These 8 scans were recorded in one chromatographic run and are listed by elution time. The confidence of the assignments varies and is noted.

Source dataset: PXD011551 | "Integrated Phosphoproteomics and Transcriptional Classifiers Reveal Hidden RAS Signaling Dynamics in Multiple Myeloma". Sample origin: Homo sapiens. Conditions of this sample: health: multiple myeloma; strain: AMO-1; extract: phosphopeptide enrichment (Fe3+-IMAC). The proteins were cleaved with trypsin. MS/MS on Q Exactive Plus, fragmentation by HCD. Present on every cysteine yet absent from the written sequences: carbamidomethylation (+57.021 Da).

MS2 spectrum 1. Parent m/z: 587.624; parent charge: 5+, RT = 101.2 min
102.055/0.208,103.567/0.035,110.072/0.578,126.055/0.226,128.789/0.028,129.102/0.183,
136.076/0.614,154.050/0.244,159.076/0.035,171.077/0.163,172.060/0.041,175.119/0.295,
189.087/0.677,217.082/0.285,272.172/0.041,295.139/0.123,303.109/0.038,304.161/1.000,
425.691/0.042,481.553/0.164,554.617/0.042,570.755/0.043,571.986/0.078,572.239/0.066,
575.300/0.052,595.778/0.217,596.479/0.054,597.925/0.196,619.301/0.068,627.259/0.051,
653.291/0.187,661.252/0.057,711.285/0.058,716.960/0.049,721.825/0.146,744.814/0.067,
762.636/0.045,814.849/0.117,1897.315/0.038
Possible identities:
1. SEDGYHS[Phospho]DGDYGEHDYRHDISDER (0.40)
2. SEDGY[Phospho]HSDGDYGEHDYRHDISDER (0.25)
3. SEDGYHSDGDY[Phospho]GEHDYRHDISDER (0.20)
The peaks do not settle the modification site.
Ion assignments for the first candidate:
- y1, 175.119
- y2, 304.161
- y5, 619.301
- y9++, 595.778
- y10++, 653.291
- y11++, 721.825
- y11+++, 481.553
- y13++, 814.849
- y14+++, 597.925
- b2, 217.082
- a2, 189.087
- imm E, 102.055
- imm H, 110.072
- imm Y, 136.076

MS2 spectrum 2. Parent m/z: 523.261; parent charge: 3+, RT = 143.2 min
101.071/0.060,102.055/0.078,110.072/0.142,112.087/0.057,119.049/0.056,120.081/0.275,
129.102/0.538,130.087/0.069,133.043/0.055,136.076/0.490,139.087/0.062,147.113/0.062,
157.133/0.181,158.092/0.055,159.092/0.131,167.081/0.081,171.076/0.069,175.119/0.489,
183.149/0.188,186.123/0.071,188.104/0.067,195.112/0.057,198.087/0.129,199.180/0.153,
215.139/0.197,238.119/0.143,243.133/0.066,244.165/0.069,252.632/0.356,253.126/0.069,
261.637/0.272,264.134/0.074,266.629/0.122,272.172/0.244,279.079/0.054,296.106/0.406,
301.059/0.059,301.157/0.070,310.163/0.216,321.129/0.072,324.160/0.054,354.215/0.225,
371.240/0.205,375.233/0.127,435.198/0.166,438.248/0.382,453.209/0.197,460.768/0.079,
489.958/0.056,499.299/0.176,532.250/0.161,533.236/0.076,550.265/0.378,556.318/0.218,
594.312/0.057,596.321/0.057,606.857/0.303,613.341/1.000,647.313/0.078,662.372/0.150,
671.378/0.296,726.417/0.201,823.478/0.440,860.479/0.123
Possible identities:
1. QS[Phospho]PASPPPLGGGAPVR (0.55)
2. QSPAS[Phospho]PPPLGGGAPVR (0.40)
The peaks do not settle the modification site.
Ion assignments for the first candidate:
- y1, 175.119
- y3, 371.240
- y3++, 186.123
- y5, 499.299
- y6, 556.318
- y7, 613.341
- y9, 823.478
- y10++, 460.768
- y1-NH3, 158.092
- y3-NH3, 354.215
- b2-H3PO4, 198.087
- b5-H3PO4, 453.209
- b6-H3PO4, 550.265
- b7-H3PO4, 647.313
- a1, 101.071
- imm R-NH3, 112.087

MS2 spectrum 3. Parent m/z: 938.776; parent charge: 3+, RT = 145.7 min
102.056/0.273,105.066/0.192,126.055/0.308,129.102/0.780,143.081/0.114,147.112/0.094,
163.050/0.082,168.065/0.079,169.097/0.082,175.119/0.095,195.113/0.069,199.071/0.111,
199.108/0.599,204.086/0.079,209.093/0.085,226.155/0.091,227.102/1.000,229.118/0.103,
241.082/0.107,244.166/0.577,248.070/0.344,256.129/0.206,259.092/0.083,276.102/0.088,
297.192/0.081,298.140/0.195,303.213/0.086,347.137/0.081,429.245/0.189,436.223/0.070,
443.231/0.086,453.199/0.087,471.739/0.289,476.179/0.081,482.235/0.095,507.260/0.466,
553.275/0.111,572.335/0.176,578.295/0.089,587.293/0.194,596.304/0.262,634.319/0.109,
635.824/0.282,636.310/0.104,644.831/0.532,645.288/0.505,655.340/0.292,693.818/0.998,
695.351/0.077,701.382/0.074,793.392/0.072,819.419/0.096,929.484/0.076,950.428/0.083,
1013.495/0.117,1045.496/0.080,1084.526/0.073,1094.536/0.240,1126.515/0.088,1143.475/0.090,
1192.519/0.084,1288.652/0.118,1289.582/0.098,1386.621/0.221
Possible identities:
1. LLSM[Oxidation]PGAQGAAAAGSEPPPATTS[Phospho]PEGQPK (0.55)
2. LLSM[Oxidation]PGAQGAAAAGSEPPPATT[Phospho]SPEGQPK (0.20)
3. LLSM[Oxidation]PGAQGAAAAGSEPPPAT[Phospho]TSPEGQPK (0.15)
The peaks do not settle the modification site.
Ion assignments for the first candidate:
- y1, 147.112
- y2, 244.166
- y4, 429.245
- y6, 655.340
- y11, 1192.519
- y12, 1289.582
- y12++, 645.288
- y13, 1386.621
- y13++, 693.818
- b11, 1013.495
- b12, 1084.526
- y1-H2O, 129.102
- y2-H2O, 226.155
- y8-H2O++, 453.199
- y11-H3PO4, 1094.536
- y12-H3PO4++, 596.304
- y13-H3PO4, 1288.652
- y13-H3PO4++, 644.831
- b4-H2O, 443.231
- internal-PGAQGA, 482.235
- imm E, 102.056

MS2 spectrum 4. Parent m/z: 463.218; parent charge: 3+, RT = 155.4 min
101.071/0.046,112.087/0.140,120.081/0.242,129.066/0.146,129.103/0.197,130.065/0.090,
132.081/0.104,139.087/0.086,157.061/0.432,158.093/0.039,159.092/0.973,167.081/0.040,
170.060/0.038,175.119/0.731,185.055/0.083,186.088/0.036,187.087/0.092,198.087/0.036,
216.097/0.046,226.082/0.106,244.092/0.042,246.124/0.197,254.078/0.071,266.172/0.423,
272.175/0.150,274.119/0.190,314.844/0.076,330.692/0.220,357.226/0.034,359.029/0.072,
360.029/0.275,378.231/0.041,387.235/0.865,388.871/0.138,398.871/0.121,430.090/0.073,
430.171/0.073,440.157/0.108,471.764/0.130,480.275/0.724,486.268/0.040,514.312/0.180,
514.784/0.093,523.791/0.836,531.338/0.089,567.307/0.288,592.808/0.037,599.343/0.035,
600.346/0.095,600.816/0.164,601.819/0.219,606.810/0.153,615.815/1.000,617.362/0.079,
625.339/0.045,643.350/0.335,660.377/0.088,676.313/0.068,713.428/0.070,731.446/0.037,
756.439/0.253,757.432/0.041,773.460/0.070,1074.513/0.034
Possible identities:
1. SS[Phospho]SSWIESLRR (0.80)
2. S[Phospho]SSSWIESLRR (0.15)
The peaks do not settle the modification site.
Ion assignments for the first candidate:
- y1, 175.119
- y4, 531.338
- y4++, 266.172
- y5, 660.377
- y5++, 330.692
- y6, 773.460
- y6++, 387.235
- y7++, 480.275
- y8++, 523.791
- y9++, 567.307
- y1-NH3, 158.093
- y4-NH3, 514.312
- y5-NH3, 643.350
- y6-NH3, 756.439
- y6-H2O++, 378.231
- y7-NH3++, 471.764
- y8-H2O++, 514.784
- y10-H3PO4++, 601.819
- b2-H3PO4, 157.061
- b3-H3PO4, 244.092
- internal-SW-CO, 246.124
- internal-SW, 274.119
- internal-SLR, 357.226
- internal-ESLR, 486.268
- imm R-NH3, 112.087
- imm W, 159.092

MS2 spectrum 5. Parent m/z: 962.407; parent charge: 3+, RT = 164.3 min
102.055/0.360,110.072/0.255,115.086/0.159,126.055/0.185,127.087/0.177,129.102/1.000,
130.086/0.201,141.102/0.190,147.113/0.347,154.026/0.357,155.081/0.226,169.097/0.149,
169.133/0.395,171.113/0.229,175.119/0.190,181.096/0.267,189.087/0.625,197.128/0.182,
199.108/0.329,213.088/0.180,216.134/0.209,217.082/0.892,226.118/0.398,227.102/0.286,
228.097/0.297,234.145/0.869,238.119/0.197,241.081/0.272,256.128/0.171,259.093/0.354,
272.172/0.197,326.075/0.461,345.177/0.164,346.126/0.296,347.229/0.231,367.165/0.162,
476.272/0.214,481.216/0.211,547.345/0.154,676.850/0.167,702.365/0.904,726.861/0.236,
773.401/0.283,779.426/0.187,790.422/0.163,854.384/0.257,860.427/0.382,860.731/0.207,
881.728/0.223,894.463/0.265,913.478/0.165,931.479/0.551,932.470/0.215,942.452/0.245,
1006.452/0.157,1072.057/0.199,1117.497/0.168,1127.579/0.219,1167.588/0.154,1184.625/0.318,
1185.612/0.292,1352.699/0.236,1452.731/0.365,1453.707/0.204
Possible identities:
1. SGT[Phospho]PTQDEM[Oxidation]M[Oxidation]DKPTSSSVDTMSLLSK (0.60)
2. S[Phospho]GTPTQDEM[Oxidation]M[Oxidation]DKPTSSSVDTMSLLSK (0.30)
The peaks do not settle the modification site.
Ion assignments for the first candidate:
- y1, 147.113
- y2, 234.145
- y3, 347.229
- y5, 547.345
- y7, 779.426
- y8, 894.463
- y11, 1167.588
- y14, 1452.731
- y14++, 726.861
- y20++, 1117.497
- b3, 326.075
- y1-H2O, 129.102
- y1-NH3, 130.086
- y2-H2O, 216.134
- b3-H3PO4, 228.097
- imm E, 102.055

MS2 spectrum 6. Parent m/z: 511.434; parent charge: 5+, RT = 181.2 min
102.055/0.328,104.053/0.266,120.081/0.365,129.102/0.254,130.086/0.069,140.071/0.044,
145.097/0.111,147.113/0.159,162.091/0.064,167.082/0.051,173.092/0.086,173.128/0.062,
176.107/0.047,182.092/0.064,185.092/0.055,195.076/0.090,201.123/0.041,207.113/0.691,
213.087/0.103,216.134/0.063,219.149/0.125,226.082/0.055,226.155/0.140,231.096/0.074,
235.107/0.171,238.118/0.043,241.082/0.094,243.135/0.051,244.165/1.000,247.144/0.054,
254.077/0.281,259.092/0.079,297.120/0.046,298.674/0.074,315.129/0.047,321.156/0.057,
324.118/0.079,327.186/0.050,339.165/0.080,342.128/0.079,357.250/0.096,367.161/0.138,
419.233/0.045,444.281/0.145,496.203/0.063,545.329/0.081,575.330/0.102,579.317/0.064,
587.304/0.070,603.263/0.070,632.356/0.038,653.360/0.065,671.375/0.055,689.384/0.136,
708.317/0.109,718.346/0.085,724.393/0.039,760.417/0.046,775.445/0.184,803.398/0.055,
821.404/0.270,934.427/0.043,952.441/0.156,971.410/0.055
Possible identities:
1. SFSKEELMSS[Phospho]DLEETAGSTSIPK (0.45)
2. SFSKEELMSSDLEET[Phospho]AGSTSIPK (0.30)
3. SFSKEELMS[Phospho]SDLEETAGSTSIPK (0.25)
The peaks do not settle the modification site.
Ion assignments for the first candidate:
- y1, 147.113
- y2, 244.165
- y3, 357.250
- y4, 444.281
- y5, 545.329
- y6, 632.356
- y7, 689.384
- y8, 760.417
- b2, 235.107
- b6, 708.317
- b7, 821.404
- b8, 952.441
- y1-H2O, 129.102
- y1-NH3, 130.086
- y2-H2O, 226.155
- y7-H2O, 671.375
- b7-H2O, 803.398
- b8-H2O, 934.427
- a2, 207.113
- internal-TA-CO, 145.097
- internal-TA, 173.092
- internal-SI-CO, 173.128
- internal-SI, 201.123
- internal-ET-H2O, 213.087
- internal-SK, 216.134
- internal-ET, 231.096
- internal-EE-H2O, 241.082
- internal-EL, 243.135
- internal-EE, 259.092
- imm E, 102.055
- imm M, 104.053
- imm F, 120.081

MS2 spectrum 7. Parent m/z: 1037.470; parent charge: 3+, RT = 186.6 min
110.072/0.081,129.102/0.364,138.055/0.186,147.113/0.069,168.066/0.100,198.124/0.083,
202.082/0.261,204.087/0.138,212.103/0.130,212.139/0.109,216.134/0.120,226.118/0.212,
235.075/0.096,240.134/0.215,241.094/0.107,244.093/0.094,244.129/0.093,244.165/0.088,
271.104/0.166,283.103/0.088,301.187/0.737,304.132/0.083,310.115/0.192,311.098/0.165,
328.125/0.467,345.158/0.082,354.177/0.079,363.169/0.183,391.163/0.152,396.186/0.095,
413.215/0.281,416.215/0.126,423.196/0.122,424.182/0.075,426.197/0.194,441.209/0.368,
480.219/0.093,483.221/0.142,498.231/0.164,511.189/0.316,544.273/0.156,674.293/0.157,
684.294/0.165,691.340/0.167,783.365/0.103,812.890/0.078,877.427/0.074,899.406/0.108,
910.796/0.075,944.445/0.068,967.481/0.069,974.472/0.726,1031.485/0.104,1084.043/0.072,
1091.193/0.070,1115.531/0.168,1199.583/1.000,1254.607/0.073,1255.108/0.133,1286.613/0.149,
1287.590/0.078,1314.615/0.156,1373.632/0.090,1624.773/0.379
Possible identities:
1. SNS[Phospho]GLGGEVSGVM[Oxidation]SKPNVDPQPWFQDGPK (0.90)
2. S[Phospho]NSGLGGEVSGVM[Oxidation]SKPNVDPQPWFQDGPK (0.10)
The peaks do not settle the modification site.
Ion assignments for the first candidate:
- y1, 147.113
- y2, 244.165
- y3, 301.187
- y4, 416.215
- y5, 544.273
- y6, 691.340
- y7, 877.427
- y8, 974.472
- y10, 1199.583
- y11, 1314.615
- y14, 1624.773
- y14++, 812.890
- y20++, 1115.531
- y24++, 1286.613
- b2, 202.082
- y1-H2O, 129.102
- y24-CH4SO++, 1254.607
- b3-H3PO4, 271.104
- b4-H3PO4, 328.125
- b5-H3PO4, 441.209
- b6-H3PO4, 498.231
- b8-H3PO4, 684.294
- b9-H3PO4, 783.365
- internal-PQ-CO, 198.124
- internal-PN, 212.103
- internal-SK, 216.134
- internal-PQ, 226.118
- internal-M[Oxidation]S, 235.075
- internal-QD, 244.093
- internal-VSG, 244.129
- internal-GVM[Oxidation], 304.132
- internal-M[Oxidation]SK-H2O, 345.158
- internal-M[Oxidation]SK, 363.169
- internal-FQD, 391.163
- internal-PNVD, 426.197
- internal-PWFQD, 674.293
- y24-CH4SO++ M+1, 1255.108

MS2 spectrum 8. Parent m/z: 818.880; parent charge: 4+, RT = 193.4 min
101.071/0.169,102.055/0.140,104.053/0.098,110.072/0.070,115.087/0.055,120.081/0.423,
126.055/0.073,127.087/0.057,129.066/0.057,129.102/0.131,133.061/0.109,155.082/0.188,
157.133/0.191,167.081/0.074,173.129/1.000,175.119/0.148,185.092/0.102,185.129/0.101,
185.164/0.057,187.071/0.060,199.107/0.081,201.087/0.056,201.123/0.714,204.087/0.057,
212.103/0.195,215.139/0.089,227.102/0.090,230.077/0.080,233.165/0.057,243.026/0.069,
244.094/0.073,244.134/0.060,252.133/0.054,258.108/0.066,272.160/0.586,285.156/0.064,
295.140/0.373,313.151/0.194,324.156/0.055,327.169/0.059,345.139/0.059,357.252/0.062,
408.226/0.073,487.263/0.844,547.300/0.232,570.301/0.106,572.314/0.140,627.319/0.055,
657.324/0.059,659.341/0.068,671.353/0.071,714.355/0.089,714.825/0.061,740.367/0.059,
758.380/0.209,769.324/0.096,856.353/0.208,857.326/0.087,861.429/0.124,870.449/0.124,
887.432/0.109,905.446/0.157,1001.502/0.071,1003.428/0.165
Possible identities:
1. TVAISDAAQLPHDYCTTPGGTLFSTT[Phospho]PGGTR (0.80)
2. TVAISDAAQLPHDYCTTPGGTLFST[Phospho]TPGGTR (0.05)
The peaks do not settle the modification site.
Ion assignments for the first candidate:
- y1, 175.119
- y5, 487.263
- y5++, 244.134
- y7, 769.324
- y8, 856.353
- y9, 1003.428
- y14++, 714.825
- b2, 201.123
- b3, 272.160
- y6-H3PO4, 570.301
- y7-H3PO4, 671.353
- y8-H3PO4, 758.380
- y9-H3PO4, 905.446
- a2, 173.129
- internal-PG-CO, 127.087
- internal-PG, 155.082
- internal-AI-CO, 157.133
- internal-AI, 185.129
- internal-DA, 187.071
- internal-TP, 199.107
- internal-PGG, 212.103
- internal-TL, 215.139
- internal-DAA, 258.108
- internal-TPGG, 313.151
- internal-SDAA, 345.139
- imm Q, 101.071
- imm H, 110.072
- imm F, 120.081